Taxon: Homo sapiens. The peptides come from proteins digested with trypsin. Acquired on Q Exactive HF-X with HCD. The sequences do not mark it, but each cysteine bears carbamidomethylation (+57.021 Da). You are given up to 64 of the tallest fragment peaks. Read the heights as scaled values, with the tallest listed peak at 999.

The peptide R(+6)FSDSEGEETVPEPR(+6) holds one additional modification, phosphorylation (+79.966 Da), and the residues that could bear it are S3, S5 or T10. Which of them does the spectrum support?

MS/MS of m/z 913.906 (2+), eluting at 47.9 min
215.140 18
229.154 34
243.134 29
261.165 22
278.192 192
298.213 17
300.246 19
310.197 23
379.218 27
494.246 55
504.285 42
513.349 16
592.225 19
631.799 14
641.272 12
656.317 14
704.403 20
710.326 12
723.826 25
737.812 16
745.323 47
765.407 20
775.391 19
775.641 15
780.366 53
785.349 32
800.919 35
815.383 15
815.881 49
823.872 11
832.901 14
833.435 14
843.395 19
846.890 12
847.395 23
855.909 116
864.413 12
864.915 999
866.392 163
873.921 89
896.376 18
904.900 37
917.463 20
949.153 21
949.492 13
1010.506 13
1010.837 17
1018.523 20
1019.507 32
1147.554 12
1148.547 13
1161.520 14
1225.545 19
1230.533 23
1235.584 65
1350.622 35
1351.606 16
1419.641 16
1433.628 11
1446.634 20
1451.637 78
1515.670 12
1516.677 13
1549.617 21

The site is S3, and the peptide is written R(+6)FS(ph)DSEGEETVPEPR(+6). The site that agrees with b4 at 592.225, y11 at 1235.584 and y12 at 1350.622 is S3 and not S5. For y9 at 1019.507, y11 at 1235.584 and y12 at 1350.622, S3 gives a match and placement on T10 gives none.

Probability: 99%
Fragment matches:
864.915: prec-98(2+)
278.192: y2
1451.637: b13-98
1235.584: y11
494.246: b4-98
504.285: y4
904.900: prec-18(2+)
1350.622: y12
1019.507: y9
379.218: b3-98
310.197: b2
261.165: y2-17
1549.617: b13
704.403: y6
592.225: b4
1225.545: b11-98
896.376: b8-98
1419.641: y13-98
833.435: y7
1148.547: y10
710.326: b6-98